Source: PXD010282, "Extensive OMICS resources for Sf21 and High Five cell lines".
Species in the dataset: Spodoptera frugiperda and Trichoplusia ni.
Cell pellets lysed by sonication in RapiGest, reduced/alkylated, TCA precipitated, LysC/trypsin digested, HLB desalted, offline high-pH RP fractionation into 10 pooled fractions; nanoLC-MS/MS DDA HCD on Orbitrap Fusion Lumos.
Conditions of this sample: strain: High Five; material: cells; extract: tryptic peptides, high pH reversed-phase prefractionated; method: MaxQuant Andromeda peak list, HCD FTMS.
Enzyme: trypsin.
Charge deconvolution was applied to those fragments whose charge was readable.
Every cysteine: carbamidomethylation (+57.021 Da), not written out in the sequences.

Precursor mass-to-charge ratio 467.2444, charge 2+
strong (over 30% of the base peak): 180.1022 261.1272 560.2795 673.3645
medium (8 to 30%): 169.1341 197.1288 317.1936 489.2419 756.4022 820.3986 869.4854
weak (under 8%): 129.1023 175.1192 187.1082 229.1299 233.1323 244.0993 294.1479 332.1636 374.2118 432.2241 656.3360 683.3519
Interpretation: LM[+15.9949]LAGDAAR
Confidence: confident, 99%
Explained intensity: 77%
Cleavages seen: 7 of 8
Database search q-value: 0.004
Protein match: Acetyl-CoA carboxylase isoform X1 (LOC113498903, A0A7E5W2N9)
Organism: Trichoplusia ni
Precursor neutral mass: 932.474 Da
Matched peaks: {"y1": 175.1192, "b2-CH4SO": 197.1288, "y2-NH3": 229.1299, "a2": 233.1323, "b2": 261.1272, "y3": 317.1936, "internal-M[+15.9949]LA": 332.1636, "b3": 374.2118, "y4": 432.2241, "y5": 489.2419, "y6": 560.2795, "y7-NH3": 656.3360, "y7": 673.3645, "y8-CH4SO": 756.4022, "y8": 820.3986}